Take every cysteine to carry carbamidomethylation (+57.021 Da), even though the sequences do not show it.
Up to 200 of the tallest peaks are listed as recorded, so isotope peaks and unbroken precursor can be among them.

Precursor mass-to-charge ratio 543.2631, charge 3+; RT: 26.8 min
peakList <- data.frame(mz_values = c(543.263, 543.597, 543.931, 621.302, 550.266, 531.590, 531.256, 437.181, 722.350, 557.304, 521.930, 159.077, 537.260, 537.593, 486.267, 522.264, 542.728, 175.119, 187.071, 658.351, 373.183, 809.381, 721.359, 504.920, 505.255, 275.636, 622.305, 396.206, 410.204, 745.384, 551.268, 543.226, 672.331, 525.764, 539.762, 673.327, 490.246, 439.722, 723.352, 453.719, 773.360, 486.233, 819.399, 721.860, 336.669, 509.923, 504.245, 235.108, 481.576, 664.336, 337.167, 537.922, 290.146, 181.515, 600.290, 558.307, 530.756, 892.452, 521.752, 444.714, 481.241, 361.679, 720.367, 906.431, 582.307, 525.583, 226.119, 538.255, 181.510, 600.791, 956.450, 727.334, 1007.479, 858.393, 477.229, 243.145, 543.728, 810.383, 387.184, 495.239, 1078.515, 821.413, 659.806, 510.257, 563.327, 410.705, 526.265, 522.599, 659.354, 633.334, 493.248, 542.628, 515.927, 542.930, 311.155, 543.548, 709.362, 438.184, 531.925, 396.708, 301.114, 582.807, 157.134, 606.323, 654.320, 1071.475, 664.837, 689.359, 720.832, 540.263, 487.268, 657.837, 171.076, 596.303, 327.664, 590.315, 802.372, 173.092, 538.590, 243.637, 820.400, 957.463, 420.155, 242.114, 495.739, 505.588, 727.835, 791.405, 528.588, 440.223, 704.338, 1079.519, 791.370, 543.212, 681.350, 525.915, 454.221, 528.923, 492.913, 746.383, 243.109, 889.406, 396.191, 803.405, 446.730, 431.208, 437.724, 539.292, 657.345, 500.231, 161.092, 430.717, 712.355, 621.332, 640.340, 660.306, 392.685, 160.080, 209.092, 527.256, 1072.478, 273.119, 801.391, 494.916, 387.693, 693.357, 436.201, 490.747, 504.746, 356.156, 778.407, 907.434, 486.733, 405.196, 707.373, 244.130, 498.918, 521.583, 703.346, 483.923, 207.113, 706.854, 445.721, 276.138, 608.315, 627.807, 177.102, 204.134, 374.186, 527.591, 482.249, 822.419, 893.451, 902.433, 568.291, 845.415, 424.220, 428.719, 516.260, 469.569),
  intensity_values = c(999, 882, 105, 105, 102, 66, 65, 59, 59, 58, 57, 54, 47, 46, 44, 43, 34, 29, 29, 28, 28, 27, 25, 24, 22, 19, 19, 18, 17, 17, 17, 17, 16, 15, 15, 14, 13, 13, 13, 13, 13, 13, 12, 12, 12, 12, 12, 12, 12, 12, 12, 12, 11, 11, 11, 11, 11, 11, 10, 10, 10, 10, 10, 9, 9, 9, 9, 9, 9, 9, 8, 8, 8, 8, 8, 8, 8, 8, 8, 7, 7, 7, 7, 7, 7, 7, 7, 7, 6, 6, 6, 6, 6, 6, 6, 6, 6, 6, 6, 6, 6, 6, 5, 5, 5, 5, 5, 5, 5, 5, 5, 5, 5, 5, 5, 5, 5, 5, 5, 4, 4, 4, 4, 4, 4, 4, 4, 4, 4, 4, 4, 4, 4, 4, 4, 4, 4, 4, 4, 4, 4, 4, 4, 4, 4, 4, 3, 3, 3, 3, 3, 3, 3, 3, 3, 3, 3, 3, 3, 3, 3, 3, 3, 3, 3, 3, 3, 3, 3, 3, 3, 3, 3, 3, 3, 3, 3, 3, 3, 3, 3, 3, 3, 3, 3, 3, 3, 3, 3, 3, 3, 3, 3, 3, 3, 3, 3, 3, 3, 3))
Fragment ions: y1 +R at 175.119, y2 +D at 290.146, y3 +M(+15.99) at 437.181, y4 +I at 550.266, y4^2 at 275.636, y5 +A at 621.302, y5^2 at 311.155, y6 +T at 722.350, y6^2 at 361.679, y7 +S at 809.381, y7^2 at 405.196, y8 +F at 956.450, y9 +D at 1071.475, y10^2 +K at 600.290, y11^2 +K at 664.336, y12^2 +N at 721.359, y12^3 at 481.241, y13^3 +A at 504.920, b2 +DA at 187.071, b3 +N at 301.114, b5 +KK at 557.304, b6 +D at 672.331, b6^2 at 336.669, b7 +F at 819.399, b7^2 at 410.204, b8 +S at 906.431, b8^2 at 453.719, b9 +T at 1007.479, b9^2 at 504.245, b10 +A at 1078.515, b10^2 at 539.762, b11^2 +I at 596.303, b13^2 +M(+15.99)D at 727.334, y3-CH4SO at 373.183, y3-NH3 at 420.155, y4-CH4SO at 486.267, y4-CH4SO^2 at 243.637, y6-CH4SO at 658.351, y6-H2O at 704.338, y7-CH4SO at 745.384, y7-H2O at 791.370, y7-H2O^2 at 396.191, y8-CH4SO at 892.452, y10-CH4SO^2 at 568.291, y12-CH4SO^2 at 689.359, y12-H2O^2 at 712.355, b5-H2O at 539.292, b6-H2O at 654.320, b6-H2O^2 at 327.664, b7-H2O at 801.391, b7-NH3 at 802.372, b8-NH3 at 889.406, b8-H2O^2 at 444.714, b9-H2O^2 at 495.239, b10-H2O^2 at 530.756, a2 at 159.077, a3 at 273.119, a7 at 791.405, parent-CH4SO^3 at 521.930, parent-H2O^3 at 537.260, parent^3 at 543.263, int. TA at 173.092, int. FS-CO at 207.113, int. FS at 235.108, int. NK at 243.145, int. KD at 244.130, a2 13C at 160.080, y4^2 13C at 276.138, y3-CH4SO 13C at 374.186, b7^2 13C at 410.705, y3 13C at 438.184, b8^2 13C at 454.221, y12^3 13C at 481.576, y4-CH4SO 13C at 487.268, b9-H2O^2 13C at 495.739, b9^2 13C at 504.746, y13^3 13C at 505.255, y13^3 13C2 at 505.588, parent-CH4SO^3 13C at 522.264, parent-CH4SO^3 13C2 at 522.599, parent-H2O^3 13C at 537.593, parent-H2O^3 13C2 at 537.922, parent-H2O^3 13C3 at 538.255, b10^2 13C at 540.263, parent^3 13C at 543.597, parent^3 13C2 at 543.931, y4 13C at 551.268, b5 13C at 558.307, y10^2 13C at 600.791, y5 13C at 622.305, y6-CH4SO 13C at 659.354, y11^2 13C at 664.837, y12^2 13C at 721.860, y6 13C at 723.352, b13^2 13C at 727.835, y7-CH4SO 13C at 746.383, y7 13C at 810.383, b7 13C at 820.400, y8-CH4SO 13C at 893.451, b8 13C at 907.434, y9 13C at 1072.478, b10 13C at 1079.519
Best match: DANKKDFSTAIM(+15.99)DR (confidence 99%)
Monoisotopic mass: 1626.7672 Da
Error: +0.2 ppm
Matched intensity: 83%
Cleavages seen: 13 of 13
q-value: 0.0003
Protein match: Uncharacterized protein (CHLRE_06g269950v5, A8HW56)
Protein positions: 14-27
Species: Chlamydomonas reinhardtii
Neutral mass: 1626.767 Da
Order taken from the database: none

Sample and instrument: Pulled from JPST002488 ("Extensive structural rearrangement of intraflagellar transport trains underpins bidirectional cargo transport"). The biological material was derived from Chlamydomonas reinhardtii. Conditions of this sample: strain: CC-4422 (dhc1b-3, mt+); genotype: dhc1b-3 temperature-sensitive dynein-2 heavy chain mutant; material: cilia; treatment: 34 °C for 10 hours, in situ DSSO cross-linking; medium: Tris-acetate-phosphate (TAP); extract: DSSO cross-linked peptides, size exclusion chromatography fraction; fraction: SEC B12. Proteolytic enzyme: trypsin. Data were collected on Orbitrap Eclipse.